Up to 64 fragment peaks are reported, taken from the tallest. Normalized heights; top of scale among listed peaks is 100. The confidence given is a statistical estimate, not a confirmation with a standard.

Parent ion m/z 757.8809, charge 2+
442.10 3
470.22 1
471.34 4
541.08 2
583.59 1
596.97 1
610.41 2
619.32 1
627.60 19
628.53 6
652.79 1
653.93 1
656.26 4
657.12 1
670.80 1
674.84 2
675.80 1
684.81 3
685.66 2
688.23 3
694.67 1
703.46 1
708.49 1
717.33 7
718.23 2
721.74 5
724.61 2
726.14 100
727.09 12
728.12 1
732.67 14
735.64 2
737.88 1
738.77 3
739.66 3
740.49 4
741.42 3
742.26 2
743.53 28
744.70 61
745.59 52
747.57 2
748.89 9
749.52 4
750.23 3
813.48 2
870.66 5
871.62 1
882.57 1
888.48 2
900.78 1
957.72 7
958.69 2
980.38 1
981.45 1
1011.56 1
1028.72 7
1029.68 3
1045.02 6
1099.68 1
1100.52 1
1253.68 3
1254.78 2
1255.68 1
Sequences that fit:
* [Carbamidomethyl]-M[Oxidation]GPGAASGGERPNLK 0.85
Mods: carbamidomethylation on the N-terminus and oxidation on M1; Calculated monoisotopic mass: 1513.7307 Da; Error: +10.9 ppm; Explained intensity: 17%; Bonds covered: 8 of 14; Protein: Ras-related protein Rab-1B (Rab1b, Q9D1G1); Protein positions: 173-187; Organism: Mus musculus; Observed mass: 1513.747 Da
Fragment matches: 471.34 y4; 627.60 y5; 628.53 y5 iso1; 656.26 y14²⁺; 739.66 y6-NH3; 748.89 p-H2O²⁺; 813.48 y7; 870.66 y8; 871.62 y8 iso1; 957.72 y9; 958.69 y9 iso1; 1028.72 y10; 1029.68 y10 iso1; 1253.68 y13; 1254.78 y13 iso1

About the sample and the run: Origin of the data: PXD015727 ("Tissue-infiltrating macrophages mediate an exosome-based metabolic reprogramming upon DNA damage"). Biological source: Mus musculus. Experimental condition: run type: fraction series; material: bone marrow-derived macrophage conditioned medium; medium: serum-free medium; time: 24 hours culture; extract: SDS-PAGE gel slices, in-gel trypsin digest. Enzymatic digestion was performed using trypsin. Instrument used: LTQ Orbitrap. The fragment scans are low resolution (about ±0.5 m/z).